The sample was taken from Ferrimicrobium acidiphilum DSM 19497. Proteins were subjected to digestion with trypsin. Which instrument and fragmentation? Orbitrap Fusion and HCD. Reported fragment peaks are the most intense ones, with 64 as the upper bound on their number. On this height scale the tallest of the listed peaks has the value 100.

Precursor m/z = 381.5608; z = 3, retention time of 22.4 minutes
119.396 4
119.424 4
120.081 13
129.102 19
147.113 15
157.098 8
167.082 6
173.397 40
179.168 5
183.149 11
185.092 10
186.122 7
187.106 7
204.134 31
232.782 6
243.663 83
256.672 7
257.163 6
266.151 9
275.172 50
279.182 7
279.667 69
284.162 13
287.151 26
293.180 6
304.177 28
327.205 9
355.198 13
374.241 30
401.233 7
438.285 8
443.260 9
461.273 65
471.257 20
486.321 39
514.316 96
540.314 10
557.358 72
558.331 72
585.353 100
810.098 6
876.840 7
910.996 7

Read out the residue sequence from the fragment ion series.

Taking the precursor at m/z 381.5608 with its charge of 3+, we get a neutral mass of 1141.661 Da.

y ions read from the C-terminal end; the starting point is water plus a proton (19.018):
y1 147.113: +128.095 = K
y2 204.134: +57.021 = G
y3 275.172: +71.038 = A
y4 374.241: +99.069 = V
y5 461.273: +87.032 = S
y6 558.331: +97.058 = P
From the last y ion up to MH+: 584.34 = a gap of unknown composition

b series read N-terminus first; origin at a proton (1.007):
b2 304.177: +303.170 = a mass that would fit F + R
b3 401.233: +97.056 = P
b4 514.316: +113.083 = L/I
b5 585.353: +71.037 = A

Putting the steps together: [303.170 Da]PLAPSVAGK. This is not a full sequence. L stands for leucine or isoleucine, which have the same mass.

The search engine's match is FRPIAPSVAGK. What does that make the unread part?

303.170 = FR (calculated 303.170)
Calculated mass 1141.661 Da; observed 1141.661 Da.

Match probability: 99%
Peaks accounted for: 585.353 b5, 514.316 b4, 558.331 y6, 557.358 a5, 279.667 y6^2, 461.273 y5, 275.172 y3, 486.321 a4, 204.134 y2, 374.241 y4, 304.177 b2, 287.151 b2-NH3, 129.102 y1-H2O, 147.113 y1, 284.162 PSV internal, 355.198 APSV internal, 120.081 Imm-F, 540.314 y6-H2O, 185.092 PS internal, 443.260 y5-H2O, 266.151 PSV-H2O internal, 438.285 RPIA internal, 157.098 PS-CO internal, 187.106 y2-NH3, 186.122 y2-H2O, 401.233 b3, 167.082 PS-H2O internal, 293.180 b5^2, 257.163 y3-H2O